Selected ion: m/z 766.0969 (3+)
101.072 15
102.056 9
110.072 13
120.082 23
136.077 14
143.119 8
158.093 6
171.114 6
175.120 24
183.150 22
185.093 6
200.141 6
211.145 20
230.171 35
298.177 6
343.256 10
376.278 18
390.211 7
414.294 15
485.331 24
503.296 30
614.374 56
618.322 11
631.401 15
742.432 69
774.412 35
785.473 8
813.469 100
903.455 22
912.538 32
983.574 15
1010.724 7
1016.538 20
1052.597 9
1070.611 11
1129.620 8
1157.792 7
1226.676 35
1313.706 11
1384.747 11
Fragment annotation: 175.120 y(1) +R, 390.211 y(4) +SGA, 503.296 y(5) +L, 618.322 y(6) +D, 774.412 y(8) +GV, 903.455 y(9) +E, 1016.538 y(10) +L, 1129.620 y(11) +L, 1226.676 y(12) +P, 1313.706 y(13) +S, 1384.747 y(14) +A, 343.256 b(1) +(tmt)-L, 414.294 b(2) +A, 485.331 b(3) +A, 614.374 b(4) +E, 742.432 b(5) +Q, 813.469 b(6) +A, 912.538 b(7) +V, 983.574 b(8) +A, 1070.611 b(9) +S, 158.093 y(1)-17, 1052.597 b(9)-18, 785.473 a(6), 143.119 internal AV-28, 171.114 internal AV, 183.150 internal PL-28, 185.093 internal SP, 211.145 internal PL, 298.177 internal SPL, 101.072 immonium Q, 102.056 immonium E, 230.171 whole tag
Proposed peptide: (tmt)-LAAEQAVASPLLEGVDLSGAR - 99%
Elemental formula: C97[13C]4H171N26[15N]O33; Share of listed intensity explained: 87%; Bonds covered: 17 of 20; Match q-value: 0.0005; Taxon: Cupriavidus necator; Measured neutral mass: 2295.269 Da

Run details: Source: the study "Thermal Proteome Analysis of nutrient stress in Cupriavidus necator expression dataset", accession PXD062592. In terms of species, the sample is from Cupriavidus necator H16. Conditions of this sample: strain: H16; material: cells. Digestion protease: trypsin. Acquisition instrument: Q Exactive. Processing: isotope clusters collapsed and converted to charge 1; other peaks left as measured.